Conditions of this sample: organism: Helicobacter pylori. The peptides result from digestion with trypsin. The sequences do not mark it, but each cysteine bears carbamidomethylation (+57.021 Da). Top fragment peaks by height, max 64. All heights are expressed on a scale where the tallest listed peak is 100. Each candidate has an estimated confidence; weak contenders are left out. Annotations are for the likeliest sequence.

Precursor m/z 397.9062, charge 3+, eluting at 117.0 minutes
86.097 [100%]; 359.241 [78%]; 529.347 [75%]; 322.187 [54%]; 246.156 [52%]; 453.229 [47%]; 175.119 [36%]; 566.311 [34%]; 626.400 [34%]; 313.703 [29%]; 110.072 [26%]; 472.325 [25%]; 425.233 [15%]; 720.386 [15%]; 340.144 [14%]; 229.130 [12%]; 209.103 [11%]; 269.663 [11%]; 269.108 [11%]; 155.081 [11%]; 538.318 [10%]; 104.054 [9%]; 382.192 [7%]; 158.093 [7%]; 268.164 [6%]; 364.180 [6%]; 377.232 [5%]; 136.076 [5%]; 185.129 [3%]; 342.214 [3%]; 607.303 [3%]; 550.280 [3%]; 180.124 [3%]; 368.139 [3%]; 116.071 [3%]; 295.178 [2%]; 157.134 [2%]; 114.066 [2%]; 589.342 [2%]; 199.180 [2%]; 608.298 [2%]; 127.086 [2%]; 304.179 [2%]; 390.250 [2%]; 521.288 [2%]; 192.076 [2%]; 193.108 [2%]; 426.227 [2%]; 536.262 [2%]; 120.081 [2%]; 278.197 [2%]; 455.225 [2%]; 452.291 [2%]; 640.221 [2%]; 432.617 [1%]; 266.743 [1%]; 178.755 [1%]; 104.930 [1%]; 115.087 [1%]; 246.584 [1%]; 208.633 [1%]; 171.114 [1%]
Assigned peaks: 175.119 = y1 +R | 246.156 = y2 +A | 359.241 = y3 +I | 180.124 = y3++ | 472.325 = y4 +L | 529.347 = y5 +G | 626.400 = y6 +P | 313.703 = y6++ | 185.129 = b2 +IA | 322.187 = b3 +H | 453.229 = b4 +M | 566.311 = b5 +I | 720.386 = b7 +PG | 158.093 = y1-NH3 | 229.130 = y2-NH3 | 342.214 = y3-NH3 | 304.179 = b3-H2O | 157.134 = a2 | 425.233 = a4 | 538.318 = a5 | 127.086 = int PG-CO | 155.081 = int PG | 171.114 = int GL | 209.103 = int AH | 268.164 = int IPG | 269.108 = int HM | 340.144 = int AHM | 382.192 = int HMI | 86.097 = immonium L/I | 104.054 = immonium M | 110.072 = immonium H
Candidates, best first:
- IAHMIPGLIAR	99%
Modifications: none
Elemental formula: C54H94N16O12S
Error: +0.8 ppm
Explained intensity: 91%
Precursor neutral mass: 1190.697 Da
Order not shown by the fragments: I1-A2